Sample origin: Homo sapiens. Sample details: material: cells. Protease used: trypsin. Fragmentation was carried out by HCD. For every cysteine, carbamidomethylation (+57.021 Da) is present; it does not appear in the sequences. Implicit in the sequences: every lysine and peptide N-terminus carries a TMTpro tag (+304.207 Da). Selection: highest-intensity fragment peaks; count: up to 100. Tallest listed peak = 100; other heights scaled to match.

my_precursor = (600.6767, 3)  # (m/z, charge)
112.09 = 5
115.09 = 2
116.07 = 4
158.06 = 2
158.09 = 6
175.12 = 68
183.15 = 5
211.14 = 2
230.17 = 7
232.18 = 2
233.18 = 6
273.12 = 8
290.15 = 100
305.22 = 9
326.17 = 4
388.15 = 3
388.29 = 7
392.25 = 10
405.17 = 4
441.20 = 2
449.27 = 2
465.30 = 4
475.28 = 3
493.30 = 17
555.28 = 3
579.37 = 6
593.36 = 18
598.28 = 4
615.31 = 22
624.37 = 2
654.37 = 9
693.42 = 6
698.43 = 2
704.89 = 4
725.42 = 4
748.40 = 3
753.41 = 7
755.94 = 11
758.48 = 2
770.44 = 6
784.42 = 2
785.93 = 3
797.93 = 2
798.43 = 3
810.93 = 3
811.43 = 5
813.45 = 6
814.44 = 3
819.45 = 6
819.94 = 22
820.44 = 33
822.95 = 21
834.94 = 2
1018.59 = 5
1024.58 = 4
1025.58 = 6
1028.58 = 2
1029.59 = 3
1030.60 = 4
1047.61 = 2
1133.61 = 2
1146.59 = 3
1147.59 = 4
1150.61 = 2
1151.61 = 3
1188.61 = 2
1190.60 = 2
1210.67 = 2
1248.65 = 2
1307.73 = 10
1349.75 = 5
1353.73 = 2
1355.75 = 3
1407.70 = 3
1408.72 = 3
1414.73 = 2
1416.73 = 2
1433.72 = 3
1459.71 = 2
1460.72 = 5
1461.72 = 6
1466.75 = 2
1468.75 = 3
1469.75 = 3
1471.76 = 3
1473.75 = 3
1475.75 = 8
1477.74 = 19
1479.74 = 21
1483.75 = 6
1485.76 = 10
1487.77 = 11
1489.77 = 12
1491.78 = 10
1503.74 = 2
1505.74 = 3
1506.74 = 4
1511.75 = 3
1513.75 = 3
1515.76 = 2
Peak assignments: 112.09 imm(R-NH3) | 158.09 y1-NH3 | 175.12 y1 | 183.15 internal PI-CO | 211.14 internal PI | 273.12 y2-NH3 | 290.15 y2 | 305.22 tag ion | 326.17 internal PID | 388.15 y3-NH3 | 392.25 b1 | 405.17 y3 | 441.20 internal PIDD | 465.30 a2 | 475.28 b2-H2O | 493.30 b2 | 593.36 b5 2+ | 598.28 y5-NH3 | 615.31 y5 | 654.37 y8 2+ | 693.42 internal PYK | 698.43 b7 2+ | 704.89 y9 2+ | 725.42 a4 | 753.41 b4 | 755.94 b8 2+ | 758.48 internal KPID | 813.45 b9 2+ | 1018.59 internal PYKPID | 1047.61 y6 | 1210.67 y7 | 1307.73 y8
Possible identities:
* STPYKPIDDR	0.99
Chemical formula: C68[13C]14H132N16[15N]4O24
Calculated mass: 1799.0074 Da
Explained intensity: 50%
Species: Homo sapiens
Observed mass: 1799.008 Da
Residues whose order the peaks leave open: P6-I7